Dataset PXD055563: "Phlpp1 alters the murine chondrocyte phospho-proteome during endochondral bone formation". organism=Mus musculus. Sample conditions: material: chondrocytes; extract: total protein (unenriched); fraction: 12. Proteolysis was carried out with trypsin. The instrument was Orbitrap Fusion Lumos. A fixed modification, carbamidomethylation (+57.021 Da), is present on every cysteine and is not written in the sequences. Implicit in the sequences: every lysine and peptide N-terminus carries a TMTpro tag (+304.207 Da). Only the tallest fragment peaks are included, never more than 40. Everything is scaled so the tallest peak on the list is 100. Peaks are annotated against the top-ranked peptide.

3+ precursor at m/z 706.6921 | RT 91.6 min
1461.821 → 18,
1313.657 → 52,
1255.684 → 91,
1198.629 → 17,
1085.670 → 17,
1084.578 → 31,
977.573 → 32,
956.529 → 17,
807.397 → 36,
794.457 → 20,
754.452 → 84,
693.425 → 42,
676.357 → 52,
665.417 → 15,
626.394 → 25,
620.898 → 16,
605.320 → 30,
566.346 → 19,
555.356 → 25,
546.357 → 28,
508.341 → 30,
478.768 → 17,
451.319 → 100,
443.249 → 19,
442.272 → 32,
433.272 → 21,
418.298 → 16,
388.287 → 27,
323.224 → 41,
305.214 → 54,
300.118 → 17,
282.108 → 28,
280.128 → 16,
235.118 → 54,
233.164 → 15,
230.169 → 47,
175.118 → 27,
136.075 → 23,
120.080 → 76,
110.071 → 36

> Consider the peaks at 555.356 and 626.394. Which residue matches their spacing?
With a residue mass of 71.037, alanine (A) matches the gap of 71.038.

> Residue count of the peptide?
Number of residues: 16.

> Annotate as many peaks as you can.
280.128: y2 +FN
442.272: b1 +H
555.356: b2 +I
626.394: b3 +A
754.452: b4 +Q
443.249: b5^2 +M
956.529: b6 +A
478.768: b6^2
1198.629: b8 +NQ
1313.657: b9 +D
282.108: int(PDS-H2O)
300.118: int(PDS)
110.071: H immonium
120.080: F immonium
305.214: cleaved tag

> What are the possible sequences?
HIAQMANQDPDSILFN [0.99]

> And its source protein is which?
H(+)/Cl(-) exchange transporter 5 (Clcn5, Q9WVD4), residues 801 to 816.

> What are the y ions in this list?
y2.

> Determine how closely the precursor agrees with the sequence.
Theoretical m/z = 706.6918, thus error = +0.4 ppm.

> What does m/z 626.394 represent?
The ion b3 accounts for m/z 626.394: the first 3 residues (HIA), charge 1+.